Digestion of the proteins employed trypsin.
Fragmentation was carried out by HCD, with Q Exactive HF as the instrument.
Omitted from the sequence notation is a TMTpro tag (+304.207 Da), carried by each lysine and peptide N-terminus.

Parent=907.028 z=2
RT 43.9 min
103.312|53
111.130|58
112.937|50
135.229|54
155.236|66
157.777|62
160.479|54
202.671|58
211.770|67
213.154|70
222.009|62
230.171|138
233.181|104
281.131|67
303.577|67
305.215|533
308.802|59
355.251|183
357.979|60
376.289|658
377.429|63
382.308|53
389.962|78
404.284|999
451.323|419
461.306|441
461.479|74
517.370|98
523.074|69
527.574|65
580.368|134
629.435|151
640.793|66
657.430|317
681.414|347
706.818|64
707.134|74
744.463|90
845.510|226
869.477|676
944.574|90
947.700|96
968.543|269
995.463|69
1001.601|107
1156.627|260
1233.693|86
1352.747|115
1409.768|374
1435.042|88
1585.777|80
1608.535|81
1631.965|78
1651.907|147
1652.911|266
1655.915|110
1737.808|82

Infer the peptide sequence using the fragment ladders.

The neutral mass is 1812.041 Da for the 2+ precursor at m/z 907.028.

Reading the y ions from the C-terminus, with water plus a proton (19.018) as the start:
y1 451.323: +432.305 = K(+304.21)
y2 580.368: +129.045 = E
y3 681.414: +101.046 = T
y5 869.477: +188.063 = possibly G + M, or S + T
y6 968.543: +99.066 = V
y8 1156.627: +188.084 = possibly S + T
y10 1352.747: +196.120 = possibly P + V
y11 1409.768: +57.021 = G
Going from the last y ion to the whole peptide (MH+): 403.28 = V with the terminal +304.21

b fragments, read from the N-terminus, starting with one proton (1.007):
b1 404.284: +403.277 = V with the terminal +304.21
b2 461.306: +57.022 = G
b4 657.430: +196.124 = possibly P + V
b5 744.463: +87.033 = S
b6 845.510: +101.047 = T
b7 944.574: +99.064 = V
b8 1001.601: +57.027 = G
b10 1233.693: +232.092 = possibly M + T
Spacing between the final b ion and MH+ minus water: 561.35 = possibly E + K(+304.21)

Joining the ladders at b 1001.601 and y 681.414: 131.04 = M

So far the sequence reads VG[196.124]STVGMTEK, with masses in place of the unread parts.

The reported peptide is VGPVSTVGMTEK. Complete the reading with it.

196.124: PV, 196.121 by calculation
Total: 1812.031 Da calculated, 1812.041 Da from the precursor.

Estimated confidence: high, 99%
Ion assignments: 451.323 y1; 580.368 y2; 681.414 y3; 869.477 y5; 968.543 y6; 1156.627 y8; 1352.747 y10; 1409.768 y11; 404.284 b1; 461.306 b2; 657.430 b4; 744.463 b5; 845.510 b6; 944.574 b7; 1001.601 b8; 1233.693 b10; 376.289 a1; 629.435 a4; 305.215 cleaved tag